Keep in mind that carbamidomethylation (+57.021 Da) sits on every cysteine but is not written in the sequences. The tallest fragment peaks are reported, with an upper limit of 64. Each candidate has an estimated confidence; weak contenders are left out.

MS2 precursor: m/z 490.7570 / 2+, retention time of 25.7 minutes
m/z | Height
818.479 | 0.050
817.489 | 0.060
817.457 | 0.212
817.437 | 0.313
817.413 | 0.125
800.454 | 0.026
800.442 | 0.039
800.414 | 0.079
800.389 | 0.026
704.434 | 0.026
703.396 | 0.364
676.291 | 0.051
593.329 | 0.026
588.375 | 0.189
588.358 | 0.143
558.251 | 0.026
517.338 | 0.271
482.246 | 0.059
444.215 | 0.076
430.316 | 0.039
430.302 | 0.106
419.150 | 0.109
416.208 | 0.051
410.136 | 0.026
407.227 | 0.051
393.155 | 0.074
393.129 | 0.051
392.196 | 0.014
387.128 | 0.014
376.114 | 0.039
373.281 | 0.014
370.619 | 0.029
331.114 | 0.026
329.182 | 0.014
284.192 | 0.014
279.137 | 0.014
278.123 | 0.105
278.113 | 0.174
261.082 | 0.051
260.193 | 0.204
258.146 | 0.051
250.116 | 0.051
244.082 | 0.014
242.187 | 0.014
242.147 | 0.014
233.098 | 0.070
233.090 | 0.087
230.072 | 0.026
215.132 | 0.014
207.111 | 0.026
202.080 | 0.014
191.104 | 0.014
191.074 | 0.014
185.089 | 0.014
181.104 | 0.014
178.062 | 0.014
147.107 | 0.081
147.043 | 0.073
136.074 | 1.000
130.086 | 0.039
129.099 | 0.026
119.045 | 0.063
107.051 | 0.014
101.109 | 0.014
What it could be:
  YNDASGILK | 99%
PTMs: none | Molecular formula: C43H69N11O15 | Calculated monoisotopic mass: 979.4975 Da | Bond coverage: 8 of 8 | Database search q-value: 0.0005
Peak assignments: 101.11 = imm. K, 129.10 = y1-H2O, 130.09 = y1-NH3, 136.07 = imm. Y, 147.11 = y1, 202.08 = int ND-CO, 230.07 = int ND, 242.19 = y2-H2O, 250.12 = a2, 258.15 = int SGI, 260.19 = y2, 261.08 = b2-NH3, 278.11 = b2, 284.19 = int GIL, 329.18 = int ASGI, 373.28 = y3, 376.11 = b3-NH3, 393.13 = b3, 430.30 = y4, 482.25 = p-NH3++, 517.34 = y5, 588.38 = y6, 703.40 = y7, 800.41 = y8-NH3, 817.44 = y8

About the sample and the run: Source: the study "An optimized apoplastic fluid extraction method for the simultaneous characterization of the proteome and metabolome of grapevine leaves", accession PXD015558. Sample species: Vitis vinifera. Cleaved with trypsin. The mass spectrometer used for acquisition was TripleTOF 6600.